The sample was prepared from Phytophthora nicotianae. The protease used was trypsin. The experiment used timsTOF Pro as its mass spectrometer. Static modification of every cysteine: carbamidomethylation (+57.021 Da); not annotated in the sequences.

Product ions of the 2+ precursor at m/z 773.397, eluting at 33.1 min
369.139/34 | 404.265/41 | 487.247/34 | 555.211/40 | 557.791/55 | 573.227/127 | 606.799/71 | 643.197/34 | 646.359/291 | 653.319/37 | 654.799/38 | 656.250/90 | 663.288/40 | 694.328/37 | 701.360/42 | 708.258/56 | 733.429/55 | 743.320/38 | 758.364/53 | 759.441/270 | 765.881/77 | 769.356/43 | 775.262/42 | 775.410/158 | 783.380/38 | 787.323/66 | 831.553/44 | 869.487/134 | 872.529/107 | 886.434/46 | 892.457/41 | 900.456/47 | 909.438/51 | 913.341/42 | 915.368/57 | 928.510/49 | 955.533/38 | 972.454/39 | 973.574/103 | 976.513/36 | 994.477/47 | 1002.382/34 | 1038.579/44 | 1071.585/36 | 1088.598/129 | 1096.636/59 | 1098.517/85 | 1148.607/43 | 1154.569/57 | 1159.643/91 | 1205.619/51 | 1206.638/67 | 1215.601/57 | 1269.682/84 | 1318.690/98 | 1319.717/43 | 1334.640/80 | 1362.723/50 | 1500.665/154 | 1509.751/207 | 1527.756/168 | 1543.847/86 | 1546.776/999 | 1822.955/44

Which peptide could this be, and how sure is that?
EEQADTLIEQLTR (very high)

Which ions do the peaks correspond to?
b3-H2O (369.139), b5-H2O (555.211), b5 (573.227), y5 (646.359), b6-H2O (656.250), y6 (759.441), y7 (872.529), y8 (973.574), y9-NH3 (1071.585), y9 (1088.598), y10 (1159.643), y11-H2O (1269.682)

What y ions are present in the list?
y5, y6, y7, y8, y9 and y10.

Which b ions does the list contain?
b5.

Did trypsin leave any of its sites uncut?
Missed sites: 0.

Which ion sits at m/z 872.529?
For m/z 872.529, the assignment is y7: the last 7 residues (LIEQLTR), charge 1+.